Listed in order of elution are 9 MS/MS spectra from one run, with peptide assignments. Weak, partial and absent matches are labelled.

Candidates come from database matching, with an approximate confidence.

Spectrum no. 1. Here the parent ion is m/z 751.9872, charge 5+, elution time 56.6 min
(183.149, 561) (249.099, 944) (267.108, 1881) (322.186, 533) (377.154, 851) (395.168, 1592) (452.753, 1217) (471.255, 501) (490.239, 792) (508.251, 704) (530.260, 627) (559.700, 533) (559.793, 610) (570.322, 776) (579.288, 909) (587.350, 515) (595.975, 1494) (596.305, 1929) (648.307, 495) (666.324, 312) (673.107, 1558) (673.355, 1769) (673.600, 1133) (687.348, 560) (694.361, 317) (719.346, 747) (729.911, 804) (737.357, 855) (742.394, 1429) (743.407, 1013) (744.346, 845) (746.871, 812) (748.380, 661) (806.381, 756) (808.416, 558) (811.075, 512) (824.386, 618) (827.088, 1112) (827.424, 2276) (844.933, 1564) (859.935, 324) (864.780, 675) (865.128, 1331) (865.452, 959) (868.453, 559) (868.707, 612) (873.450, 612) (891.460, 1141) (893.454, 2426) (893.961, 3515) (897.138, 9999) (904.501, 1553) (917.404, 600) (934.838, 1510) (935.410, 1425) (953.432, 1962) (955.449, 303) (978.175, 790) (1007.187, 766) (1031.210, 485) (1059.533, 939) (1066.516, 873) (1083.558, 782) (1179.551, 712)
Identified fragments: 587.350 y7; 746.871 y14(2+); 844.933 y16(2+) +PV; 893.454 y17(2+) +P; 595.975 y17(3+); 827.088 y24(3+); 864.780 y25(3+) +L; 897.138 y26(3+) +P; 934.838 y27(3+) +L; 1059.533 y31(3+); 267.108 b2 +EH; 395.168 b3 +Q; 508.251 b4 +L; 579.288 b5 +A; 666.324 b6 +S; 737.357 b7 +A; 824.386 b8 +S; 953.432 b9 +E; 1066.516 b10 +L; 570.322 y7-NH3; 249.099 b2-H2O; 377.154 b3-H2O; 490.239 b4-H2O; 648.307 b6-H2O; 719.346 b7-H2O; 806.381 b8-H2O; 935.410 b9-H2O; 748.380 parent-NH3(5+); 596.305 y17(3+) iso1; 827.424 y24(3+) iso1; 893.961 y17(2+) iso1
Best hit: EHQLASASELPLGSRPAPQPPVPRPEHC(cam)EGAAAGLK at M+1
Estimated confidence: good
Explained intensity: 63%
Order not shown by the fragments: E1-H2, G13-Q19, P21-V22, P23-E29, G30-K36

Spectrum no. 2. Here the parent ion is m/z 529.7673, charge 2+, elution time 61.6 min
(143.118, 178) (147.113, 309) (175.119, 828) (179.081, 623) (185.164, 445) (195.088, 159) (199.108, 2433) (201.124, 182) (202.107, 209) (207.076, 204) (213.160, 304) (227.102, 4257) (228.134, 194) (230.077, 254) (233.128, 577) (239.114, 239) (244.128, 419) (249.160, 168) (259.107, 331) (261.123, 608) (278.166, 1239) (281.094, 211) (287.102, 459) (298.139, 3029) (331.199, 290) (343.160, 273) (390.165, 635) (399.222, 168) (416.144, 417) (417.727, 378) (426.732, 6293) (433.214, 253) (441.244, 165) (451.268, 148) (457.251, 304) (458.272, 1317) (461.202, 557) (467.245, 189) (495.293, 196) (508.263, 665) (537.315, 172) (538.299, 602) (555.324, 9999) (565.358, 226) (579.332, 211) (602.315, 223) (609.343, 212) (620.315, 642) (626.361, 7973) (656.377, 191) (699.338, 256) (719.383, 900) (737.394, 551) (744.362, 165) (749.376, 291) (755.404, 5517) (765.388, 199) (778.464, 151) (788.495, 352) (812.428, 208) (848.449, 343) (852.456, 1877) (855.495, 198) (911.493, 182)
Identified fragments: 175.119 y1 +R; 458.272 y4 +PSV; 555.324 y5 +P; 278.166 y5(2+); 626.361 y6 +A; 755.404 y7 +E; 852.456 y8 +P; 426.732 y8(2+); 207.076 b1 +(carb)-Y; 441.244 y4-NH3; 537.315 y5-H2O; 538.299 y5-NH3; 737.394 y7-H2O; 417.727 y8-H2O(2+); 179.081 a1; 199.108 int(PE-CO); 227.102 int(PE); 298.139 int(PEA)
Best hit: (carb)-YPEAPPSVR
Estimated confidence: firm
Precursor mass error: +0.7 ppm
Explained intensity: 77%
Order not shown by the fragments: P6-V8

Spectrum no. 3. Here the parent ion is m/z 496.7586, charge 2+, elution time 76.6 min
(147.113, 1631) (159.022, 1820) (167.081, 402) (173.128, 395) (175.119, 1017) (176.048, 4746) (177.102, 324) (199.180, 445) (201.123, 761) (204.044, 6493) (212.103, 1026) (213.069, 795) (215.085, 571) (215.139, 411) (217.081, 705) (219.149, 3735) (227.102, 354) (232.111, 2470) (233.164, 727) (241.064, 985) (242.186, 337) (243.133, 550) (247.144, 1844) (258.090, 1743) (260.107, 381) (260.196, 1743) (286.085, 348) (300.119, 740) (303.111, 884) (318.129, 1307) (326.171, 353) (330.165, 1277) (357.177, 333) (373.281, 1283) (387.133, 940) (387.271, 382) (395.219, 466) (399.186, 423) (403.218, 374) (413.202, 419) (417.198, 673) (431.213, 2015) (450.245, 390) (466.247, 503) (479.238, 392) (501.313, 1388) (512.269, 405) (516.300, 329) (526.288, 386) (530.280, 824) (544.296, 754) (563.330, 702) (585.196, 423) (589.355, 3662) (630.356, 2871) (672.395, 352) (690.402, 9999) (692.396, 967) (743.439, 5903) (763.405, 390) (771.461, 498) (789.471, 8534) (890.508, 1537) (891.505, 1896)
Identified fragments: 147.113 y1 +K; 260.196 y2 +L; 373.281 y3 +L; 589.355 y5 +SE; 690.402 y6 +T; 789.471 y7 +V; 204.044 b1 +(carb)-C(cam); 303.111 b2 +V; 242.186 y2-H2O; 672.395 y6-H2O; 771.461 y7-H2O; 176.048 a1; 173.128 int(VT-CO); 201.123 int(VT); 215.139 int(EL-CO); 217.081 int(SE); 243.133 int(EL); 300.119 int(TSE-H2O); 318.129 int(TSE); 330.165 int(SEL); 417.198 int(VTSE); 431.213 int(TSEL)
Best hit: (carb)-C(cam)VTSELLK
Estimated confidence: firm
Precursor mass error: +1.8 ppm
Explained intensity: 53%
Order not shown by the fragments: S4-E5

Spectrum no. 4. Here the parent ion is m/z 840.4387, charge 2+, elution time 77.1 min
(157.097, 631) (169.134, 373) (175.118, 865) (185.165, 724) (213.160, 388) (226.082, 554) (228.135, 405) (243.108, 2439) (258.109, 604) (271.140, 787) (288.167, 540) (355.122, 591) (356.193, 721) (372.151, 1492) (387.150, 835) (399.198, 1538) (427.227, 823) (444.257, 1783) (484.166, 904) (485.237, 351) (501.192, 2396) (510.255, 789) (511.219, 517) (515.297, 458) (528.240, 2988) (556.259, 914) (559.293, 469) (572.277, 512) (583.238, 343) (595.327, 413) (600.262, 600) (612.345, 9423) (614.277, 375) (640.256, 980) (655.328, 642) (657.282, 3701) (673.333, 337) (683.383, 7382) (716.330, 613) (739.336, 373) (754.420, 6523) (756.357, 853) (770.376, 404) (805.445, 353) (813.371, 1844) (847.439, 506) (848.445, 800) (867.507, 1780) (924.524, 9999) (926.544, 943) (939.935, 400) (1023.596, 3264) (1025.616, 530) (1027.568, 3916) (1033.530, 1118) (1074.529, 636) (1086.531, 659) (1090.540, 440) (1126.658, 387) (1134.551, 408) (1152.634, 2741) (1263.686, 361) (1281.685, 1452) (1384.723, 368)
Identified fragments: 175.118 y1 +R; 444.257 y4 +PTA; 515.297 y5 +A; 612.345 y6 +P; 683.383 y7 +A; 754.420 y8 +A; 867.507 y9 +L; 924.524 y10 +G; 1023.596 y11 +V; 1152.634 y12 +E; 1281.685 y13 +E; 157.097 b1 +(carb)-I; 271.140 b2 +N; 399.198 b3 +Q; 528.240 b4 +E; 657.282 b5 +E; 756.357 b6 +V; 813.371 b7 +G; 427.227 y4-NH3; 511.219 b4-NH3; 640.256 b5-NH3; 243.108 int(NQ); 258.109 int(QE); 372.151 int(NQE); 387.150 int(QEE); 501.192 int(NQEE)
Best hit: (carb)-INQEEVGLAAPAPTAR
Estimated confidence: firm
Precursor mass error: -0.6 ppm
Explained intensity: 74%
Order not shown by the fragments: P13-A15

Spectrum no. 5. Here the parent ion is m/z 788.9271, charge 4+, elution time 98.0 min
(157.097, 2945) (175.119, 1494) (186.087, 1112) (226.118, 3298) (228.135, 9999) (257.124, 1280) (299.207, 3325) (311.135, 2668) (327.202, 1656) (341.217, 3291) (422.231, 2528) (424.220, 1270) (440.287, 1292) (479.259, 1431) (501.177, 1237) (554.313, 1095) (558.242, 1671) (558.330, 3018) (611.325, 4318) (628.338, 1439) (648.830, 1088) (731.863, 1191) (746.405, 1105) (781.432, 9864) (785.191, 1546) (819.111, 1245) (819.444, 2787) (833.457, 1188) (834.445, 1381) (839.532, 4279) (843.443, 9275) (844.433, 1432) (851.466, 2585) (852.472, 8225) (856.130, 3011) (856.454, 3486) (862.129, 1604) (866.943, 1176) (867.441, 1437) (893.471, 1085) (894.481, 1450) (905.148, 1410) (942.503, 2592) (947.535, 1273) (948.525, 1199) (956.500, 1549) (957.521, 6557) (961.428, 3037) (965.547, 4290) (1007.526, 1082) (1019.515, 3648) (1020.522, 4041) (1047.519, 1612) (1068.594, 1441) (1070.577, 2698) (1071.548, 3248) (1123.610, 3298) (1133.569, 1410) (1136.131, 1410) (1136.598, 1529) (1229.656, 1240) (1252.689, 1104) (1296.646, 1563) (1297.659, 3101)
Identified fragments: 175.119 y1 +R; 554.313 y4 +HEI; 611.325 y5 +G; 781.432 y7 +GL; 852.472 y8 +A; 965.547 y9 +L; 1252.689 y12 +Q(deam)SA; 851.466 y16(2+); 1136.131 y21(2+); 819.444 y23(3+) +GQ; 862.129 y24(3+) +Q; 905.148 y25(3+) +E; 157.097 b2 +VG; 228.135 b3 +A; 327.202 b4 +V; 440.287 b5 +L; 1123.610 b11; 894.481 b17(2+); 834.445 y8-H2O; 947.535 y9-H2O; 948.525 y9-NH3; 1070.577 y20-H2O(2+); 942.503 b18-NH3(2+); 299.207 a4; 186.087 int(QG); 341.217 int(GAVL)
Best hit: VGAVLEQGQLQNTLHAQLQ(deam)SALAGLGHEIR
Estimated confidence: tentative
Not ruled out: VGAVLEQGQLQNTLHAQ(deam)LQSALAGLGHEIR (speculative); VGAVLEQGQLQNTLHAQLQSALAGLGHEIR at M+1 (speculative); VGAVLEQGQLQN(deam)TLHAQLQSALAGLGHEIR (speculative)

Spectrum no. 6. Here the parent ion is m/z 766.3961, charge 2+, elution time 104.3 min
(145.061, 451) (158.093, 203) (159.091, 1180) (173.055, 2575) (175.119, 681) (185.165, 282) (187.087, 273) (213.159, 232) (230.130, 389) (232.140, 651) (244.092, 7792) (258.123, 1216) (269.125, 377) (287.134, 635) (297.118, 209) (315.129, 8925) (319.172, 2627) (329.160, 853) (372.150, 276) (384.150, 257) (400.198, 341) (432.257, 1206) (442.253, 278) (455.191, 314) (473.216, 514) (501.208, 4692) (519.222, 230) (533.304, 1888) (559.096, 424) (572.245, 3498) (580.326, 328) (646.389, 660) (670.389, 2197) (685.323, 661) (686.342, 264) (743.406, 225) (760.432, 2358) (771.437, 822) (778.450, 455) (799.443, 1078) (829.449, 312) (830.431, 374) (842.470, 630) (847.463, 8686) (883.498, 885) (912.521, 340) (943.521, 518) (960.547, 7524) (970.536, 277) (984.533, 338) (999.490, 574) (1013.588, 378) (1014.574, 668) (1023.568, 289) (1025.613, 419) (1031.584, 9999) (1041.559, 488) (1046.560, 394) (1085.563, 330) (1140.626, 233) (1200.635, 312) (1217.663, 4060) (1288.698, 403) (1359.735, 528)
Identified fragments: 175.119 y1 +R; 232.140 y2 +G; 319.172 y3 +S; 432.257 y4 +I; 533.304 y5 +T; 646.389 y6 +L; 760.432 y7 +N; 847.463 y8 +S; 960.547 y9 +I; 1031.584 y10 +A; 1217.663 y11 +W; 1288.698 y12 +A; 1359.735 y13 +A; 173.055 b1 +(carb)-E; 244.092 b2 +A; 315.129 b3 +A; 501.208 b4 +W; 572.245 b5 +A; 685.323 b6 +I; 999.490 b9 +SNL; 158.093 y1-NH3; 743.406 y7-NH3; 829.449 y8-H2O; 830.431 y8-NH3; 943.521 y9-NH3; 1200.635 y11-NH3; 297.118 b3-H2O; 145.061 a1; 287.134 a3; 473.216 a4; 230.130 int(AW-CO); 258.123 int(AW); 329.160 int(AAW); 400.198 int(AAWA); 159.091 imm. W
Best hit: (carb)-EAAWAISNLTISGR
Estimated confidence: firm
Precursor mass error: -0.9 ppm
Explained intensity: 85%
Order not shown by the fragments: none

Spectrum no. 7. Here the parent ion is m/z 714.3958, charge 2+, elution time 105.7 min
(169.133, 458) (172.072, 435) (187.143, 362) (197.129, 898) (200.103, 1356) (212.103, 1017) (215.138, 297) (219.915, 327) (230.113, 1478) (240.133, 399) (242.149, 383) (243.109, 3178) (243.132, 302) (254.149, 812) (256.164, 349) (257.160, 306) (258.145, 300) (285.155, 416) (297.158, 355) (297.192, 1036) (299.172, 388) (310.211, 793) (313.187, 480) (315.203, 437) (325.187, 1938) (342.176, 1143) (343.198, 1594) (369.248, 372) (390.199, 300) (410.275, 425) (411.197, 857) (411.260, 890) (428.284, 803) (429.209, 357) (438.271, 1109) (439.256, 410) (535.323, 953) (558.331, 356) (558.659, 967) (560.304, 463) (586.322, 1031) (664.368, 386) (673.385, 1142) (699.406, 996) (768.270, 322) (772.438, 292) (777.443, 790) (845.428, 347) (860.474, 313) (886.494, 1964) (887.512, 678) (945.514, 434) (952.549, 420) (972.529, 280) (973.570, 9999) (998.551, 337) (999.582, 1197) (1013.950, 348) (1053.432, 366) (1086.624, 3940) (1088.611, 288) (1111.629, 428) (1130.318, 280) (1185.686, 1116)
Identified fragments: 560.304 y5; 673.385 y6 +L; 886.494 y8 +NV; 999.582 y9 +L; 1086.624 y10 +S; 1185.686 y11 +V; 243.109 b2 +(carb)-AQ; 342.176 b3 +V; 429.209 b4 +S; 411.197 b4-H2O
Best hit: (carb)-AQVSLNVLNDLAK
Estimated confidence: firm
Precursor mass error: -0.7 ppm
Explained intensity: 27%
Order not shown by the fragments: A1-Q2, N6-V7, N9-K13

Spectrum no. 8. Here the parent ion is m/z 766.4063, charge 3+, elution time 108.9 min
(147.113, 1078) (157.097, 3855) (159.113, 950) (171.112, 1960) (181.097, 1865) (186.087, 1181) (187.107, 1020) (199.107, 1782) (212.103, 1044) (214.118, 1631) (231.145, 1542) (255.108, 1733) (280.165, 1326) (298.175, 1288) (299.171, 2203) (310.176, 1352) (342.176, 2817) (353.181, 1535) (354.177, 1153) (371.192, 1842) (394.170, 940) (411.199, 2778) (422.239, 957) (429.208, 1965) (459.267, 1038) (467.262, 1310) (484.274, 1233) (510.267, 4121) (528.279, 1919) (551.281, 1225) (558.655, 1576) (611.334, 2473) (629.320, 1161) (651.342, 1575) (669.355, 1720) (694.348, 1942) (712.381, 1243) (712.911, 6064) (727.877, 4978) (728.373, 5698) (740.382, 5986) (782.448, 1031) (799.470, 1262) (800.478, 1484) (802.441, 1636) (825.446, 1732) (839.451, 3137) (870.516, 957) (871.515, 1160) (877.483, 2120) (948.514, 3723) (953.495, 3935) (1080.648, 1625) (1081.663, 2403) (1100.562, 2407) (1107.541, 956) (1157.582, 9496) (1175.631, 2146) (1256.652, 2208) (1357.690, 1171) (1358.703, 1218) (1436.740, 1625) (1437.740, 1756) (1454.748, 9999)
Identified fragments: 147.113 y1 +K; 310.176 y2 +Y; 611.334 y5 +TVT; 740.382 y6 +E; 839.451 y7 +V; 953.495 y8 +N; 1100.562 y9 +F; 1157.582 y10 +G; 1256.652 y11 +V; 1357.690 y12 +T; 1454.748 y13 +P; 727.877 y13(2+); 157.097 b1 +(carb)-L; 214.118 b2 +G; 342.176 b3 +Q; 429.208 b4 +S; 528.279 b5 +V; 629.320 b6 +T; 1436.740 y13-H2O; 411.199 b4-H2O; 510.267 b5-H2O; 825.446 b8-H2O; 159.113 int(SV-CO); 171.112 int(PT-CO); 181.097 int(PT-H2O); 186.087 int(GQ); 187.107 int(SV); 199.107 int(PT); 280.165 int(PTV-H2O); 298.175 int(PTV); 728.373 y13(2+) iso1; 1358.703 y12 iso1; 1437.740 y13-H2O iso1
Best hit: (carb)-LGQSVTTIPTVGFNVETVTYK
Estimated confidence: firm
Precursor mass error: +0.9 ppm
Explained intensity: 64%
Order not shown by the fragments: T7-I8, T17-T19

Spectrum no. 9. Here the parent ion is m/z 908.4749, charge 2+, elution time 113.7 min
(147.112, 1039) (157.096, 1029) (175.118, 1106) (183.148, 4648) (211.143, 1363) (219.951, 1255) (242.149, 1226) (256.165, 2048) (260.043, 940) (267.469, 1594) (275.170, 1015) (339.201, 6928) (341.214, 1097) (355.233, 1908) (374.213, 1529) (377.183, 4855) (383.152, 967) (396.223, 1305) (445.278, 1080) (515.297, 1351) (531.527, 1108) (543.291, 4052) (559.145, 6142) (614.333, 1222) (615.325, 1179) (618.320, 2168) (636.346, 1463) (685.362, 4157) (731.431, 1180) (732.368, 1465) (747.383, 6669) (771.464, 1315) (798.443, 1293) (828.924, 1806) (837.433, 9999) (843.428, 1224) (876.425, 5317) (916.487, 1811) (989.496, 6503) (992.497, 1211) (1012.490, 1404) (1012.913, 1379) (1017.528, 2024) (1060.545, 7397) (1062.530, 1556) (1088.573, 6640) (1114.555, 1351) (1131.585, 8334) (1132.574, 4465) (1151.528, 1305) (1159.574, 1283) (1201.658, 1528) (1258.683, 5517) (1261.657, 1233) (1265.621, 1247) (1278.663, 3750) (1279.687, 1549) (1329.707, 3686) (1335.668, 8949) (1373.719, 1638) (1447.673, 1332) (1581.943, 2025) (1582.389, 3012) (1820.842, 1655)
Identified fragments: 147.112 y1 +K; 275.170 y2 +Q; 445.278 y4 +GI; 747.383 y7 +GMN; 876.425 y8 +E; 989.496 y9 +L; 1060.545 y10 +A; 1131.585 y11 +A; 1278.663 y12 +F; 1335.668 y13 +G; 732.368 y14(2+) +Q; 837.433 y16(2+) +PL; 685.362 b6; 1114.555 y11-NH3; 828.924 y16-NH3(2+); 256.165 int(AAL); 339.201 int(PLQ); 396.223 int(PLQG); 543.291 int(PLQGF); 614.333 int(PLQGFA)
Best hit: (carb)-VPLQGFAALEGMNGIQK
Estimated confidence: firm
Precursor mass error: +0.2 ppm
Explained intensity: 49%
Order not shown by the fragments: P2-L3, G11-N13, G14-I15

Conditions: Source species: Homo sapiens. Sample conditions: strain: NB4; material: cells; medium: RPMI-1640; method: label-free nanoLC-MS/MS, Q Exactive, Top10 HCD. The proteins were cleaved with trypsin. Fragmentation = HCD.